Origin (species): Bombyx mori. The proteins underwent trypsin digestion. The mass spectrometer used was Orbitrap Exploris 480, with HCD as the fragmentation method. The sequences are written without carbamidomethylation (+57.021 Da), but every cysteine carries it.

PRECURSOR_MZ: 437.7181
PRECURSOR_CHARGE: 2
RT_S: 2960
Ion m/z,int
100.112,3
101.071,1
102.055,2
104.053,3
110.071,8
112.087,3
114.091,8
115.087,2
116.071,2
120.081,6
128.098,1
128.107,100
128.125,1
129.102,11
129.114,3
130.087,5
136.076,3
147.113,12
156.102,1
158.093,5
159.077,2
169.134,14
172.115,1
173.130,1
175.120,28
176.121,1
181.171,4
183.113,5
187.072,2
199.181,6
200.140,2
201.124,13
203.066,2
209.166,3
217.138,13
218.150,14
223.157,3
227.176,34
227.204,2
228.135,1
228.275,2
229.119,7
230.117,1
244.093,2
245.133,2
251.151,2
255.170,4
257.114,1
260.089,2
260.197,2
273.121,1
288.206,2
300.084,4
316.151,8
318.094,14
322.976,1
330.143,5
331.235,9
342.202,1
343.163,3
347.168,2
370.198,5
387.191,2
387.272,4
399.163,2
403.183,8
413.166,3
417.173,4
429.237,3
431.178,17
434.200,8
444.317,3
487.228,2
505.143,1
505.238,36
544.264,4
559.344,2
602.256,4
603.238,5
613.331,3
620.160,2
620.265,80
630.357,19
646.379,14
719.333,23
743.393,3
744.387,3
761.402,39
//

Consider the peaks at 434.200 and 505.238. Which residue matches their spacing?
The two peaks differ by 71.038; this matches alanine (A), residue mass 71.037.

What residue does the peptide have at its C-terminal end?
Arginine, written R.

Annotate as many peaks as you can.
175.120: y1+, 347.168: y3+, 434.200: y4+, 505.238: y5+, 620.265: y6+, 719.333: y7+, 156.102: b1+, 255.170: b2+, 370.198: b3+, 158.093: y1-NH3+, 273.121: y2-NH3+, 330.143: y3-NH3+, 417.173: y4-NH3+, 487.228: y5-H2O+, 602.256: y6-H2O+, 603.238: y6-NH3+, 128.107: a1+, 227.176: a2+, 342.202: a3+, 159.077: internal-AS, 187.072: internal-DA, 260.089: internal-SGD, 112.087: immonium R-NH3, 129.114: immonium R, 176.121: y1+ 13C

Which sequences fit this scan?
1. [Acetyl]-IVDASGDR | probable, 90%